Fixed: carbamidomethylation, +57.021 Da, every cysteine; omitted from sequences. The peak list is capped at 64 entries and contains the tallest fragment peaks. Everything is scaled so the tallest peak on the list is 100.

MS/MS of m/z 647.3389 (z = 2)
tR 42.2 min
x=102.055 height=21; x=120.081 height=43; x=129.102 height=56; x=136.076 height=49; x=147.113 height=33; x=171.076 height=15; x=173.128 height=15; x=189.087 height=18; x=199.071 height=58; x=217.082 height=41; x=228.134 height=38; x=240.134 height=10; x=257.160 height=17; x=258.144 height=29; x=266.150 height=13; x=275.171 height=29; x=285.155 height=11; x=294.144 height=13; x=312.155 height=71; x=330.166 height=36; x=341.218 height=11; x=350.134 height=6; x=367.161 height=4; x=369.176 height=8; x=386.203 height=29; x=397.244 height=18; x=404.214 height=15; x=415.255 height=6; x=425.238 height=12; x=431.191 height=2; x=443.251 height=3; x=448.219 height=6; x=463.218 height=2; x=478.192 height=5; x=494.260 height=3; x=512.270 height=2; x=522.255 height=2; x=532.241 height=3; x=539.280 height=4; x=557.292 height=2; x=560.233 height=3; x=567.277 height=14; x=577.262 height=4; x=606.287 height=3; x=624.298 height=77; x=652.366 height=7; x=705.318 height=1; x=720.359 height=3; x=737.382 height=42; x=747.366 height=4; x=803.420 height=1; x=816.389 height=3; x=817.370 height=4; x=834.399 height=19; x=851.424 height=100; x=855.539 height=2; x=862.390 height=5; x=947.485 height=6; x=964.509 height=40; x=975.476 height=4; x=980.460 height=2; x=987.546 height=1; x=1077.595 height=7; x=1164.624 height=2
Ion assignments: Imm-E at 102.055; y1-H2O+ at 129.102; Imm-Y at 136.076; y1+ at 147.113; a2+ at 189.087; b2-H2O+ at 199.071; b2+ at 217.082; internal-LN at 228.134; b3-H2O+ at 312.155; b3+ at 330.166; internal-LLN at 341.218; internal-GEY at 350.134; a4+ at 415.255; b4-H2O+ at 425.238; b4+ at 443.251; internal-QGEY at 478.192; b5-H2O+ at 539.280; b5+ at 557.292; y5-H2O+ at 606.287; y5+ at 624.298; b6-H2O+ at 652.366; y6-NH3+ at 720.359; y6+ at 737.382; y7-NH3+ at 834.399; y7+ at 851.424; y8-NH3+ at 947.485; y8+ at 964.509; y9+ at 1077.595
Peptide candidates:
1. TDLLNLQGEYK (0.95)
Modified residues: none | Elemental formula: C57H92N14O20 | Matched intensity: 70% | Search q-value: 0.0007

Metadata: Enzyme used for proteolysis: trypsin. Measurements were performed with Q Exactive HF as the instrument.